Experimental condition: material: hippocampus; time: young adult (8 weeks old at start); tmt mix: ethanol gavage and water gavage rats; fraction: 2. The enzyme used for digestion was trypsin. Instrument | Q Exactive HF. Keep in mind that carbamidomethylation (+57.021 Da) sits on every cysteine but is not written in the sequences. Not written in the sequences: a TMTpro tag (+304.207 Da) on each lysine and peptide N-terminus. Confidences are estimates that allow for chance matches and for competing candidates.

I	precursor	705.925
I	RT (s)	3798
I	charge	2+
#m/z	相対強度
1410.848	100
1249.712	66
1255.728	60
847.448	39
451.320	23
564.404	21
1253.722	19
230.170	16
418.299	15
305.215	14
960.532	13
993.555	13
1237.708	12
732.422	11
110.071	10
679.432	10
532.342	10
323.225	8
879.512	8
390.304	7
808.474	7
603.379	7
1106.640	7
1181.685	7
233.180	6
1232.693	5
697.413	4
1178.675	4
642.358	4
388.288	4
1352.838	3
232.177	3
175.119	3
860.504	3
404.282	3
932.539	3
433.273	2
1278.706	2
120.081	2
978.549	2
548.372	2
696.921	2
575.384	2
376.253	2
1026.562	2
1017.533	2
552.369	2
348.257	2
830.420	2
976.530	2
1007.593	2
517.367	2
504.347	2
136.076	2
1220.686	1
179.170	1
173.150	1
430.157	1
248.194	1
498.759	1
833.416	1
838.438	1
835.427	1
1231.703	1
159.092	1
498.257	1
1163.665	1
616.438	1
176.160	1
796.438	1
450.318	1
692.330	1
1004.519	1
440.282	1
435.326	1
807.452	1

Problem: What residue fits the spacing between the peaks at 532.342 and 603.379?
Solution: The step is 71.037; alanine (A) has residue mass 71.037 and matches it.

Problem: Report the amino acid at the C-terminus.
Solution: K, that is, lysine.

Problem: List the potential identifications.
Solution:
#1 LNAEDIK - 99%

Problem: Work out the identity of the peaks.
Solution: y1 451.320, y2 564.404, y3 679.432, y4 808.474, y5 879.512, y6 993.555, b1 418.299, b2 532.342, b3 603.379, b4 732.422, b5 847.448, b6 960.532, y6-NH3 976.530, b5-NH3 830.420, a1 390.304, a2 504.347, a3 575.384, a6 932.539, precursor-H2O(2+) 696.921, precursor-NH3(2+) 697.413, precursor 1410.848, int. NAED 430.157, whole tag 305.215

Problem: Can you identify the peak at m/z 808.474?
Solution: What appears at m/z 808.474 is y4, namely the last 4 residues (EDIK), charge 1+.

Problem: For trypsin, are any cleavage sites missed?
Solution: No missed sites.

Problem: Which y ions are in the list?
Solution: y1, y2, y3, y4, y5 and y6.